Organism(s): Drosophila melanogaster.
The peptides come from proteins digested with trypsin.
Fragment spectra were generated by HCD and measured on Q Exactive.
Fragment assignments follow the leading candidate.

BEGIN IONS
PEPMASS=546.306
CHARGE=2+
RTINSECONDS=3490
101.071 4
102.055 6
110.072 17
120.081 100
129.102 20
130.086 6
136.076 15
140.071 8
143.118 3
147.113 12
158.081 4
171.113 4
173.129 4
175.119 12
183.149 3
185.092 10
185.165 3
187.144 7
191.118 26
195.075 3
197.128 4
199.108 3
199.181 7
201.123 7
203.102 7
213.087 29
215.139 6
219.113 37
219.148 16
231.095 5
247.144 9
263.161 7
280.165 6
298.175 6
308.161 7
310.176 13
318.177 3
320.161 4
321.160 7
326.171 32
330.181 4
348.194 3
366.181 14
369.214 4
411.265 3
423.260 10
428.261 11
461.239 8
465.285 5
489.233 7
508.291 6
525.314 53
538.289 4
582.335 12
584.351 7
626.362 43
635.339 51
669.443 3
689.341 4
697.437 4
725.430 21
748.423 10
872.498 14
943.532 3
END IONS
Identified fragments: 147.11 [y1 +K], 310.18 [y2 +Y], 423.26 [y3 +L], 538.29 [y4 +D], 635.34 [y5 +P], 318.18 [y5²⁺], 748.42 [y6 +I], 231.10 [b2 +ET], 129.10 [y1-H2O], 130.09 [y1-NH3], 213.09 [b2-H2O], 326.17 [b3-H2O], 102.06 [a1], 203.10 [a2], 489.23 [PDLY internal], 136.08 [immonium Y]
Top hit: ETIIPDLYK (good, 90%)
Modifications: none | Formula: C51H82N10O16 | Explained intensity: 29% | Cleavages seen: 7 of 8 | Stretches of unproven order: E1-T2
Probably mixed in: FAFVTPPVGR [z=2] - 175.12 [y1], 219.11 [b2], 366.18 [b3], 428.26 [y4], 525.31 [y5], 626.36 [y6], 725.43 [y7], 872.50 [y8], 943.53 [y9]